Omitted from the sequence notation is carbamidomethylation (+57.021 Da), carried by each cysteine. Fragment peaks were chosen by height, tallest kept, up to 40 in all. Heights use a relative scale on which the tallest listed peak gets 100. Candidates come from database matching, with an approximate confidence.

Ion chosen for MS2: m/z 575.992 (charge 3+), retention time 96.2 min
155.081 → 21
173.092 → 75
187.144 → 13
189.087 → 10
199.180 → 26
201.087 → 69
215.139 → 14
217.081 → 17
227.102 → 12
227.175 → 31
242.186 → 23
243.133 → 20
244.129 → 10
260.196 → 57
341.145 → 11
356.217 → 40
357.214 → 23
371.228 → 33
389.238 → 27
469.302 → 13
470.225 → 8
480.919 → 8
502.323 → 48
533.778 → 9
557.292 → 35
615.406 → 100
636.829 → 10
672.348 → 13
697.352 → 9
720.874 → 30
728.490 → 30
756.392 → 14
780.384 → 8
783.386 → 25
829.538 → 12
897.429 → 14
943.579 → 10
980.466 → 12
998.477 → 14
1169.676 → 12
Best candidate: AEIKDPENTIIIELK (99%)
Mods: none
Explained intensity: 84%
Bonds covered: 9 of 14
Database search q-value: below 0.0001
Protein match: Peptidyl-prolyl cis-trans isomerase (SPO2234, Q5LR95)
Location: 2-16
Species: Ruegeria pomeroyi
Neutral mass: 1724.954 Da
Peak identities: y5 = 615.406; a2 = 173.092; b2 = 201.087; y2 = 260.196; y4 = 502.323; internal-IIE = 356.217; b5 = 557.292; y3-H2O = 371.228; internal-II = 227.175; y6 = 728.490; y3 = 389.238; internal-II-CO = 199.180; b7 = 783.386; y2-H2O = 242.186; internal-IKD = 357.214; internal-EI = 243.133; b9 = 998.477; internal-TI = 215.139; b8 = 897.429; internal-IIIE = 469.302; internal-TI-CO = 187.144; y7 = 829.538; b9-H2O = 980.466; internal-PE = 227.102; y10 = 1169.676; internal-PEN = 341.145; y8 = 943.579; internal-KD = 244.129; internal-KDPE = 470.225

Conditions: The study's record names Alteromonas macleodii and Ruegeria pomeroyi DSS-3. Recorded for this sample: strain: DSS-3; material: cells; medium: acetate. Peptides were generated by digestion with trypsin. Measured on Orbitrap Fusion.